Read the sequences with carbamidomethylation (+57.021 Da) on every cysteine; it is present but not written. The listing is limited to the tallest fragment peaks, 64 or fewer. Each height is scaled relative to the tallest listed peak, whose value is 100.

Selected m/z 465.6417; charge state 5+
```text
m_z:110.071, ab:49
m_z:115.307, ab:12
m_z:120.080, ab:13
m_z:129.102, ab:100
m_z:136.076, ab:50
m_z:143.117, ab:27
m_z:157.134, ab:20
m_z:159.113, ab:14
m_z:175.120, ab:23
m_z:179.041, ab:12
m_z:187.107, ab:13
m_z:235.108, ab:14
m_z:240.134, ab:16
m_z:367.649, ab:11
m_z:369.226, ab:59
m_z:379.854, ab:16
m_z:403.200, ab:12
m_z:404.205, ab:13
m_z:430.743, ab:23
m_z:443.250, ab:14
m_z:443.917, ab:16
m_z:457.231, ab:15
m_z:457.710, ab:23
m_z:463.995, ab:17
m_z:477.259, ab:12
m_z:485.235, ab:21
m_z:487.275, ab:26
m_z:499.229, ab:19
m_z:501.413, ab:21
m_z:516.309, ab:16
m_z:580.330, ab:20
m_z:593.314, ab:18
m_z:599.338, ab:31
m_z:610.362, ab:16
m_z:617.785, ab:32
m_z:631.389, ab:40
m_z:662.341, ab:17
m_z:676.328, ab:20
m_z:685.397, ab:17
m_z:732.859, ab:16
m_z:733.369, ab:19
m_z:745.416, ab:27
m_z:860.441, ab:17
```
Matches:
#1 DDHELHIHPASVLYAEKPPR (good)
Formula: C104H158N30O31; Theoretical neutral mass: 2323.1709 Da; Precursor error: +0.5 ppm; From protein: Probable ATP-dependent RNA helicase DHX35 (DHX35, Q9H5Z1); Location: 632-651; Measured neutral mass: 2323.172 Da
Annotation: immonium H at 110.071 | immonium Y at 136.076 | y1 at 175.120 | y3 at 369.226 | y7++ at 430.743 | y12+++ at 443.250 | y8++ at 487.275 | b8++ at 499.229 | y10++ at 580.330 | b11-H2O++ at 617.785 | b12++ at 676.328 | b13++ at 732.859

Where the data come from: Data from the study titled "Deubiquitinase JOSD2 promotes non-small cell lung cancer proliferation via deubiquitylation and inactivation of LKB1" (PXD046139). Sample organism: Homo sapiens. Sample details: material: cell lysate affinity pull-down. Protein cleavage by trypsin. MS/MS on Q Exactive Plus, fragmentation by HCD.